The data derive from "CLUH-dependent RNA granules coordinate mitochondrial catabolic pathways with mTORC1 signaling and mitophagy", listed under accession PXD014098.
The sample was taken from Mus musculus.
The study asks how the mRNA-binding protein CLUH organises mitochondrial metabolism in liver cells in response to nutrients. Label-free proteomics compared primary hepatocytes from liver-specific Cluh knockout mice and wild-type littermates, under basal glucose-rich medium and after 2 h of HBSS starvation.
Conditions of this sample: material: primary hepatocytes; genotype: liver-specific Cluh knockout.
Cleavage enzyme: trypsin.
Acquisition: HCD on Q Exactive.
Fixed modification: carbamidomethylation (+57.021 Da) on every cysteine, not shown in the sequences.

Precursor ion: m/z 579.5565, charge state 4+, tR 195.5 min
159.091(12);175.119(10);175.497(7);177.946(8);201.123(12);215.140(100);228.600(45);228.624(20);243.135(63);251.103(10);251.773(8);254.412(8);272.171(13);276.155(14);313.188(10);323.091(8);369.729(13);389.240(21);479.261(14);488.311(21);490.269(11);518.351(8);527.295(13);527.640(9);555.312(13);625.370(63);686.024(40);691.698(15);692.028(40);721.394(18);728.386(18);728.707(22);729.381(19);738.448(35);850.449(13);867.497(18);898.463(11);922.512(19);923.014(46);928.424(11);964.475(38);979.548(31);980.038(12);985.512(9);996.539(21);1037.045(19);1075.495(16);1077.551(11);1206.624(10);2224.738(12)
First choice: IEDNGNFRLFLEQ(deam)IHVLEK
Chance of being right: 0.99
Modified residues: deamidation on Q13; Chemical formula: C105H163N27O32; Monoisotopic mass: 2314.1957 Da; Share of listed intensity explained: 46%; Precursor neutral mass: 2314.197 Da; Order not fixed by the main ion series: I1-E2, G5-F10, E18-K19
Matched peaks:
- y2, 276.155
- y3, 389.240
- y4, 488.311
- y5, 625.370
- y5^2, 313.188
- y6, 738.448
- y6^2, 369.729
- y7, 867.497
- y8, 996.539
- y9^2, 555.312
- y15^2, 922.512
- y16^4, 490.269
- y17^2, 1037.045
- y17^3, 691.698
- b2, 243.135
- b8-H2O, 928.424
- a2, 215.140
- internal-Q(deam)IHV, 479.261